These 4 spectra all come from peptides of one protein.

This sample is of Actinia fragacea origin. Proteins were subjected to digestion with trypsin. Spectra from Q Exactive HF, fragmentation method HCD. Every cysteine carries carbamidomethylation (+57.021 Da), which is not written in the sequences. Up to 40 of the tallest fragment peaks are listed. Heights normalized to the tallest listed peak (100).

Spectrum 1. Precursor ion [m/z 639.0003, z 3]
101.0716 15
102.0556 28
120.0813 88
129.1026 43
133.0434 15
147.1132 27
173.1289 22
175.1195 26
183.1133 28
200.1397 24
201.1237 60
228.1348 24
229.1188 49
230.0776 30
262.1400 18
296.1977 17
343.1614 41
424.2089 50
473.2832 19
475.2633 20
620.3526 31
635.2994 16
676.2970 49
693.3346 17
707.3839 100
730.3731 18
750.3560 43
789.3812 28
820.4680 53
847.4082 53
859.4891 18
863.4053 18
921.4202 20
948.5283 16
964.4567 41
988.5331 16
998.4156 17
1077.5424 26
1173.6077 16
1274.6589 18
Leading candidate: IDNLNATNAELQDKLDK (99%)
Ion assignments: {"147.1132": "y1", "262.1400": "y2", "859.4891": "y7", "988.5331": "y8", "1173.6077": "y10", "1274.6589": "y11", "730.3731": "y13(2+)", "229.1188": "b2", "343.1614": "b3", "129.1026": "y1-18", "201.1237": "a2", "101.0716": "imm(Q)", "102.0556": "imm(E)"}

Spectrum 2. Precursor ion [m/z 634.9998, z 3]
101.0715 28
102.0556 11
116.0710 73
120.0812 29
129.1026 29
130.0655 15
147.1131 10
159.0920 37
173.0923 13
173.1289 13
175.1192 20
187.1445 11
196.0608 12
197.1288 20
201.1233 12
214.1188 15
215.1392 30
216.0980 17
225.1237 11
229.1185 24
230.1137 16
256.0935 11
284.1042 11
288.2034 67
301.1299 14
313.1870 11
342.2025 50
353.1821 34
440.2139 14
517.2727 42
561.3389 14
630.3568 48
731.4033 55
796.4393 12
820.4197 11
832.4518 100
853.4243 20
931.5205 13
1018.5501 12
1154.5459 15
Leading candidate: ELQSQLDASVTTINDLR (99%)
Ion assignments: {"175.1192": "y1", "288.2034": "y2", "517.2727": "y4", "630.3568": "y5", "731.4033": "y6", "832.4518": "y7", "931.5205": "y8", "1018.5501": "y9", "225.1237": "b2-18", "353.1821": "b3-18", "440.2139": "b4-18", "102.0556": "a1", "215.1392": "a2", "173.1289": "int VT-28", "201.1233": "int VT", "216.0980": "int QS", "229.1185": "int LD", "101.0715": "imm(Q)"}

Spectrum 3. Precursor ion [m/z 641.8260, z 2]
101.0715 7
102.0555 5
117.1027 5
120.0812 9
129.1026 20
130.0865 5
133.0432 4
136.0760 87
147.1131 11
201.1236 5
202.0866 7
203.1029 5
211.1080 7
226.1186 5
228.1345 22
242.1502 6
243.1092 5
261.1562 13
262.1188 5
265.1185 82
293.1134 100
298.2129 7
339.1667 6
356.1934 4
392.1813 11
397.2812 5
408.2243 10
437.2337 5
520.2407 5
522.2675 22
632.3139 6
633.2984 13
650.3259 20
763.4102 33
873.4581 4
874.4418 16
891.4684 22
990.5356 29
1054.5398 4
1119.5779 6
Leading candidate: YEVQIQNFNK (99%)
Ion assignments: {"147.1131": "y1", "261.1562": "y2", "408.2243": "y3", "522.2675": "y4", "650.3259": "y5", "763.4102": "y6", "891.4684": "y7", "990.5356": "y8", "1119.5779": "y9", "293.1134": "b2", "392.1813": "b3", "520.2407": "b4", "129.1026": "y1-18", "130.0865": "y1-17", "633.2984": "y5-17", "874.4418": "y7-17", "265.1185": "a2", "228.1345": "int VQ", "242.1502": "int QI", "243.1092": "int QN", "262.1188": "int NF", "356.1934": "int IQN", "101.0715": "imm(Q)", "102.0555": "imm(E)", "120.0812": "imm(F)", "136.0760": "imm(Y)"}

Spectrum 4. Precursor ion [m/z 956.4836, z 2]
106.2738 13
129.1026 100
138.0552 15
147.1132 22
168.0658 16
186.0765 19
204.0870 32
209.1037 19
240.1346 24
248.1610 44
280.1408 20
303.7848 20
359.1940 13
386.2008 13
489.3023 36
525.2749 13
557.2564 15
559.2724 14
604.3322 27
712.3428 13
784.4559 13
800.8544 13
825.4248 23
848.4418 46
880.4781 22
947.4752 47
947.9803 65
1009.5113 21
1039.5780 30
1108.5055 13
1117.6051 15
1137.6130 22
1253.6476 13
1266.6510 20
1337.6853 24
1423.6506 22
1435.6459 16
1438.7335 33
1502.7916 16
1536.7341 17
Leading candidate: SEKETAEKELYDLQTK (99%)
Ion assignments: {"147.1132": "y1", "248.1610": "y2", "489.3023": "y4", "604.3322": "y5", "880.4781": "y7", "1009.5113": "y8", "1137.6130": "y9", "1266.6510": "y10", "1337.6853": "y11", "1438.7335": "y12", "848.4418": "y14(2+)", "1423.6506": "b12", "712.3428": "b12(2+)", "1536.7341": "b13", "129.1026": "y1-18", "359.1940": "y3-17", "557.2564": "b5-18", "947.4752": "p-18(2+)", "947.9803": "p-17(2+)"}

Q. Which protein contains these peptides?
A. Major antigen-like (LOC116302482, A0A6P8ILJ0, Actinia tenebrosa).